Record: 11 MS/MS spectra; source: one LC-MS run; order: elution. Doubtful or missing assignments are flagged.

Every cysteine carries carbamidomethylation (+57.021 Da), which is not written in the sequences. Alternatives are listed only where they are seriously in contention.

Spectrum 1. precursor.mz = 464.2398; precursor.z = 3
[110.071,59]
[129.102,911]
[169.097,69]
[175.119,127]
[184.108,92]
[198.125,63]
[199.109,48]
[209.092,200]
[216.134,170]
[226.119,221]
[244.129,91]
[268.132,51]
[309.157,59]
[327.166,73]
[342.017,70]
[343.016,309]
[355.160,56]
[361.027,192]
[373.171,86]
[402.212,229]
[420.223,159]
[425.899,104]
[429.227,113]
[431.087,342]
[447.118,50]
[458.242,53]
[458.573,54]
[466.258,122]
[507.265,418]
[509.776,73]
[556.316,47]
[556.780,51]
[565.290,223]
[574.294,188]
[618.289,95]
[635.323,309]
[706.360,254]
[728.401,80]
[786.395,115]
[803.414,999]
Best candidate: DKESKPAQGQFR
How sure: 0.99
Peak identities: 803.414 y7+; 507.265 y4+; 635.323 y5+; 706.360 y6+; 402.212 y7++; 565.290 y10-H2O++; 226.119 b2-H2O+; 574.294 y10++; 216.134 a2+; 175.119 y1+; 466.258 y8++; 786.395 y7-NH3+; 425.899 y11+++; 244.129 b2+; 373.171 b3+; 509.776 y9++; 169.097 int. PA; 355.160 b3-H2O+; 458.573 precursor-H2O+++ iso1; 458.242 precursor-H2O+++

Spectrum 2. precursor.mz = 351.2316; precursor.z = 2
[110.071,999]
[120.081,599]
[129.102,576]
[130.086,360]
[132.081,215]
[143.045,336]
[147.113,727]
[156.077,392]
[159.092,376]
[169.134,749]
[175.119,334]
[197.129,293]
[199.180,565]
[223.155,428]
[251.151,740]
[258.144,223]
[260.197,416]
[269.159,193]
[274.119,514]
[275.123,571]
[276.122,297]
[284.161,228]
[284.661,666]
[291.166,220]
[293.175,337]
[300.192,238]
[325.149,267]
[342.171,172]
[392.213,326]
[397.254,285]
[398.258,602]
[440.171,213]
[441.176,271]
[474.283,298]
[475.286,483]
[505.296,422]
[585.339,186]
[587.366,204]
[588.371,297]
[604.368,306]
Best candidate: LLGSALK
How sure: 0.75
Peak identities: 147.113 y1+; 129.102 y1-H2O+; 199.180 a2+; 475.286 y5+; 260.197 y2+; 130.086 y1-NH3+; 588.371 y6+

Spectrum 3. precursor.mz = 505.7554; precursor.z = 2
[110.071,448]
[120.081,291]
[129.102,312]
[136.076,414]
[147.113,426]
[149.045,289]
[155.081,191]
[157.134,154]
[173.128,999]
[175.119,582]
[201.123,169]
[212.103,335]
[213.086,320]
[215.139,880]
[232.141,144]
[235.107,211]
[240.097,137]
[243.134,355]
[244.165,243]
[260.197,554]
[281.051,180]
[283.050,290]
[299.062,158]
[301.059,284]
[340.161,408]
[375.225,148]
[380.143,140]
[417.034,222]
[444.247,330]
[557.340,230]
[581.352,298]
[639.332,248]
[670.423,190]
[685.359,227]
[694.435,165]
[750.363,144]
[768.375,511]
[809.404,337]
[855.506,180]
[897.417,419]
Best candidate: LEETYDLK
How sure: 0.99
Peak identities: 215.139 a2+; 260.197 y2+; 768.375 y6+; 147.113 y1+; 897.417 y7+; 136.076 Imm-Y; 243.134 b2+; 129.102 y1-H2O+; 639.332 y5+; 375.225 y3+; 750.363 y6-H2O+; 380.143 int. TYD

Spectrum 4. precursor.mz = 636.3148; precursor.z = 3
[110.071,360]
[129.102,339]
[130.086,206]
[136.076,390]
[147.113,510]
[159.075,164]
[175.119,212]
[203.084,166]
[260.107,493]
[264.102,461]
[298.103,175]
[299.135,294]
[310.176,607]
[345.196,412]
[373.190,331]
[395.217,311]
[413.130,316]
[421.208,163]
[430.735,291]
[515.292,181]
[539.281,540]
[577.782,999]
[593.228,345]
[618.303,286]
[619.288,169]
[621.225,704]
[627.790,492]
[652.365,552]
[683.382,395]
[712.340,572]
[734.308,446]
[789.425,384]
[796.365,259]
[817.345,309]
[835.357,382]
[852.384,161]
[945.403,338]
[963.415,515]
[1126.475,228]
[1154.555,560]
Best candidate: VAHDLMEIEGEPAPDRK
How sure: 0.90
Peak identities: 147.113 y1+; 683.382 y6+; 110.071 Imm-H; 129.102 y1-H2O+; 796.365 b7+; 130.086 y1-NH3+; 515.292 y4+

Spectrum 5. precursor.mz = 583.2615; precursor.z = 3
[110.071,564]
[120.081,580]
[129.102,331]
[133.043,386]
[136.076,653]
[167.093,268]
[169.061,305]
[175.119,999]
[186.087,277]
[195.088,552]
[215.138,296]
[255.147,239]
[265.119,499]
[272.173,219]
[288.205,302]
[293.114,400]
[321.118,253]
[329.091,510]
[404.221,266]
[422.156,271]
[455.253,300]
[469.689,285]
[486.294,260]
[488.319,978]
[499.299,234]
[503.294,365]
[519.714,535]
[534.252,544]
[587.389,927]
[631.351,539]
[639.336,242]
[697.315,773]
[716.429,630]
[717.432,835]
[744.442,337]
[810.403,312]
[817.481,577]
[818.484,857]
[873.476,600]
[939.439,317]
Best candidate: GHFDHSQELYMMPR
How sure: 0.99
Peak identities: 175.119 y1+; 697.315 y5+; 136.076 Imm-Y; 120.081 Imm-F; 110.071 Imm-H; 195.088 b2+; 534.252 y4+; 939.439 y7+; 810.403 y6+; 469.689 b8++; 167.093 a2+; 255.147 y2-NH3+; 272.173 y2+
Probable co-eluting peptide: EGCTEVSLLR, charge 2, m/z 582.29; its peaks: 288.205 y2+; 488.319 y4+; 587.389 y5+; 716.429 y6+; 817.481 y7+

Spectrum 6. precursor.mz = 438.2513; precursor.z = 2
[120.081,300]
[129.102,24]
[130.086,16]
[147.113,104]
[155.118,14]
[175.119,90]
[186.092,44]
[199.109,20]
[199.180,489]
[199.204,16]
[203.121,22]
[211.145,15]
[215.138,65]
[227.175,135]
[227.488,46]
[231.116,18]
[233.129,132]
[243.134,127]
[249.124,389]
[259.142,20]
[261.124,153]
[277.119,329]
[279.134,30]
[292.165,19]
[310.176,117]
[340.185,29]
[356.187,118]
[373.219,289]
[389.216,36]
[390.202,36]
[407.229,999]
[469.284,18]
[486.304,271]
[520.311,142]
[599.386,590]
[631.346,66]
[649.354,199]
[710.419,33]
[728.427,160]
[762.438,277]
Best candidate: FEILPTR
How sure: 0.99
Peak identities: 599.386 y5+; 199.180 int. IL-CO; 249.124 a2+; 277.119 b2+; 120.081 Imm-F; 373.219 y3+; 486.304 y4+; 728.427 y6+; 227.175 int. IL; 243.134 int. EI; 175.119 y1+; 215.138 int. EI-CO; 390.202 b3+; 710.419 y6-H2O+; 199.109 int. PT; 259.142 y2-NH3+; 211.145 int. LP

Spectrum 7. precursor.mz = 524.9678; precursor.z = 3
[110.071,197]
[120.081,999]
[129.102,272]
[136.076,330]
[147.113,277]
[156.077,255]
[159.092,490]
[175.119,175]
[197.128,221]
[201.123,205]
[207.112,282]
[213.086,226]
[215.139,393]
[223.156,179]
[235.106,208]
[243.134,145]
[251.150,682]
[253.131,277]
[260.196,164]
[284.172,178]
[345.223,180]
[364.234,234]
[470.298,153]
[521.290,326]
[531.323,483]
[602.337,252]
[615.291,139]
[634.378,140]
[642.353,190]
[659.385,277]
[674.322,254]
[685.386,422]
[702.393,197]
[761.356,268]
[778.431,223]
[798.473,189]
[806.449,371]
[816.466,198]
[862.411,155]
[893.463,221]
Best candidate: IKDLLPDGSLSSSIK
How sure: 0.90
Peak identities: 521.290 y5+; 147.113 y1+; 129.102 y1-H2O+; 778.431 y8+; 893.463 y9+; 260.196 y2+; 470.298 b4+; 634.378 y6+

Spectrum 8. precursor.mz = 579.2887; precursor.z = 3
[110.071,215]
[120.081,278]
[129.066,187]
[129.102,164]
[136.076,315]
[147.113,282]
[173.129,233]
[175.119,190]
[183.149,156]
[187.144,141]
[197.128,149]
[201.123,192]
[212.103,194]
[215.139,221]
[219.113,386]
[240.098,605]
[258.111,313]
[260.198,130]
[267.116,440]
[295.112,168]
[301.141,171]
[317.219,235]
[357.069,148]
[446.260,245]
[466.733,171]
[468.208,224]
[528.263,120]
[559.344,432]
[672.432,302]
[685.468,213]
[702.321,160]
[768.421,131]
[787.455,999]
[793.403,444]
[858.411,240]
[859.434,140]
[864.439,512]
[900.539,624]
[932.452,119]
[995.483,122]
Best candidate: VGMSVYIQGVASEHMK
How sure: 0.60
Peak identities: 136.076 Imm-Y; 147.113 y1+; 858.411 y8+; 110.071 Imm-H; 129.102 a2+; 702.321 y6+
Probable co-eluting peptide: EQIDIIEGIK, charge 2, m/z 579.33; its peaks: 258.111 b2+; 260.198 y2+; 317.219 y3+; 446.260 y4+; 559.344 y5+; 672.432 y6+; 787.455 y7+; 900.539 y8+

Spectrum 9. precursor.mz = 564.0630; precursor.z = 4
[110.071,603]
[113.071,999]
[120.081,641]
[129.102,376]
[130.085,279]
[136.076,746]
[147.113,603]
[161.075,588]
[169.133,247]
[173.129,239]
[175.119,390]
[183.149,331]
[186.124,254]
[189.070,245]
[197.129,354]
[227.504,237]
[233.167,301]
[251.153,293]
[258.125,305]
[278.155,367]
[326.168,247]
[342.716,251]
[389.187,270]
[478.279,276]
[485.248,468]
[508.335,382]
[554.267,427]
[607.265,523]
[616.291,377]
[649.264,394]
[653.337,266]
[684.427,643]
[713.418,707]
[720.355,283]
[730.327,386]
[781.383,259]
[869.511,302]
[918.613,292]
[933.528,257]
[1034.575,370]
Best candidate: GMQLLHINAQLTDALRPPHK
How sure: 0.90
Peak identities: 110.071 Imm-H; 147.113 y1+; 161.075 a2+; 129.102 y1-H2O+; 1034.575 y9+; 130.085 y1-NH3+; 478.279 y4+; 933.528 y8+; 189.070 b2+

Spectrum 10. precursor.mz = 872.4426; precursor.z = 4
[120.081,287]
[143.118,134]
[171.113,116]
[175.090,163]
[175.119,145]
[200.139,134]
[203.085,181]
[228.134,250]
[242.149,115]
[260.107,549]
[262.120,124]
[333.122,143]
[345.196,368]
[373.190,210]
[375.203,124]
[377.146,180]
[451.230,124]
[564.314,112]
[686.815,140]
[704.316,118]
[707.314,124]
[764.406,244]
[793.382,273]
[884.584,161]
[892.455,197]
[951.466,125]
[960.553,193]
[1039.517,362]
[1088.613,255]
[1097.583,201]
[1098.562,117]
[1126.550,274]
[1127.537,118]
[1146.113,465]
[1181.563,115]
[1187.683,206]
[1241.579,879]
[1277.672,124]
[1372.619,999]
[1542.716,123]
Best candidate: MSNINFLNFDPPIEEFHQHYEPLVTTLIK
How sure: 0.60
Peak identities: 1372.619 b12-H2O+; 1146.113 y19++; 120.081 Imm-F; 764.406 y19+++; 1097.583 y18++; 377.146 int. NFD; 884.584 y8+; 333.122 b3+; 375.203 int. INF; 707.314 b6+

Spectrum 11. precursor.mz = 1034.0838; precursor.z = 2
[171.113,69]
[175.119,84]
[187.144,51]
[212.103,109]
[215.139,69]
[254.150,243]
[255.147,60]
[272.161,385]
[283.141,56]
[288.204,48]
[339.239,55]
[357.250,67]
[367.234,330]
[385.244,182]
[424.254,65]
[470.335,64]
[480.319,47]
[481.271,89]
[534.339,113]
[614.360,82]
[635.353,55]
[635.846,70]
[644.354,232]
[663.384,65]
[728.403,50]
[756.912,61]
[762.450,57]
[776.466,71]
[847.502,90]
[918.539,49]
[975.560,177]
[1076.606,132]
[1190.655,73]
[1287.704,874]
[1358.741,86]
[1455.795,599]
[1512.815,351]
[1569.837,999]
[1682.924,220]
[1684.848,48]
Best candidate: GLTLLGGPAPNTGAALEFVLR
How sure: 0.99
Peak identities: 1569.837 y16+; 1287.704 y12+; 1455.795 y14+; 272.161 b3+; 1512.815 y15+; 367.234 b4-H2O+; 254.150 b3-H2O+; 644.354 y12++; 1682.924 y17+; 385.244 b4+; 975.560 y9+; 1076.606 y10+; 534.339 y4+; 212.103 int. PN; 847.502 y7+; 1358.741 y13+; 175.119 y1+; 1190.655 y11+; 776.466 y6+; 635.846 y12-NH3++; 215.139 int. LT; 171.113 b2+; 357.250 a4+; 663.384 y5+; 756.912 y15++; 762.450 b9-H2O+; 283.141 int. APN; 635.353 y12-H2O++; 187.144 int. LT-CO; 728.403 y14++; 918.539 y8+; 288.204 y2+; 480.319 b5-H2O+

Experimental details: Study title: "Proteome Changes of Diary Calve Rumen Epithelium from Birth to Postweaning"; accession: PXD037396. This sample is of Bos taurus origin. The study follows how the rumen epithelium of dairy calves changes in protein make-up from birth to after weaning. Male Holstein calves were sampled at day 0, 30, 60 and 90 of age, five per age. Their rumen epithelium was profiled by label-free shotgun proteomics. Sample details: strain: Holstein; material: rumen epithelium. Peptides were generated by digestion with trypsin. Measured on Q Exactive HF (HCD).